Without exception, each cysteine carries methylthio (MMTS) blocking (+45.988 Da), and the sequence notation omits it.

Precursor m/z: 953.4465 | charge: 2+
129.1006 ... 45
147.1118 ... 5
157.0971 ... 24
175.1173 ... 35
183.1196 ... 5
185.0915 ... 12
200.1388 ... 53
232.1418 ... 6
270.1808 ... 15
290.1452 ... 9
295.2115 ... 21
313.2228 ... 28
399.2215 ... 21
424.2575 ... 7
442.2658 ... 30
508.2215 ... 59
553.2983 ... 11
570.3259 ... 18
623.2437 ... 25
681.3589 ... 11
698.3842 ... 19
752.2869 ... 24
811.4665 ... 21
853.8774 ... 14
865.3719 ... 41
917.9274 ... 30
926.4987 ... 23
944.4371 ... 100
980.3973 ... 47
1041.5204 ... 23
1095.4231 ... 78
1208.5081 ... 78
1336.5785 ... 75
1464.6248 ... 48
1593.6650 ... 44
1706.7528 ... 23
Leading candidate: AKLEQQLDDLEDSMDR - secure, 99%
Chemical formula: C77H128N22O32S | Error: -0.1 ppm | Share of listed intensity explained: 88% | Cleavages seen: 14 of 15 | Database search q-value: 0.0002 | Source protein: Myosin-3 (HPBE_LOCUS11362, A0A183FTG3) | Protein positions: 1045-1060 | Species: Heligmosomoides polygyrus
Annotated peaks:
175.1173 y1
200.1388 b2
290.1452 y2
295.2115 b3-H2O
313.2228 b3
424.2575 b4-H2O
442.2658 b4
508.2215 y4
553.2983 b5-NH3
570.3259 b5
623.2437 y5
681.3589 b6-NH3
698.3842 b6
752.2869 y6
811.4665 b7
853.8774 y14^2
865.3719 y7
917.9274 y15^2
926.4987 b8
944.4371 precursor-H2O^2
980.3973 y8
1041.5204 b9
1095.4231 y9
1208.5081 y10
1336.5785 y11
1464.6248 y12
1593.6650 y13
1706.7528 y14

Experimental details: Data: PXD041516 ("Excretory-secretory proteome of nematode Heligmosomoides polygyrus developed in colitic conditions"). Sampled organism(s): Heligmosomoides polygyrus bakeri. Sample conditions: material: excretory-secretory products; time: L4 stage (6 days post infection). enzyme=trypsin. These spectra were measured on LTQ Orbitrap Elite.